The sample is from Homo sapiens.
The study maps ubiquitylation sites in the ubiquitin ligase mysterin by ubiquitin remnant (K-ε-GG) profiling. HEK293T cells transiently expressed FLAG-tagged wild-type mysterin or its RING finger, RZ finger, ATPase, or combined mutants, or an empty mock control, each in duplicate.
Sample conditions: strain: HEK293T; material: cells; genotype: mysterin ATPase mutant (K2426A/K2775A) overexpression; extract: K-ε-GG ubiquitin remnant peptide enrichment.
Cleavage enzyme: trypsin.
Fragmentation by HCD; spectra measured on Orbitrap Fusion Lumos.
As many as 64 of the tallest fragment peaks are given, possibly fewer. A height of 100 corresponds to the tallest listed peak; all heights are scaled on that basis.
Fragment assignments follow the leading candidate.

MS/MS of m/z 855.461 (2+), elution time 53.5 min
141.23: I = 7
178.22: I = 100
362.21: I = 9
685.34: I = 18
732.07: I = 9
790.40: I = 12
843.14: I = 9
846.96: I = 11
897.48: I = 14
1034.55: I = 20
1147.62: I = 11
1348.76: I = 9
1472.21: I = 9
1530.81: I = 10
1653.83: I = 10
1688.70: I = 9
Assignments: {"y3 +NTK": 362.21, "y5 +HW": 685.34, "y7 +LV": 897.48, "y8 +H": 1034.55, "y9 +L": 1147.62, "prec-NH3++": 846.96}
Leading candidate: KYAAELHLVHWNTK [0.90]
Share of listed intensity explained: 31%; Residues the ladder does not order: K1-E5, L8-V9, H10-W11, N12-K14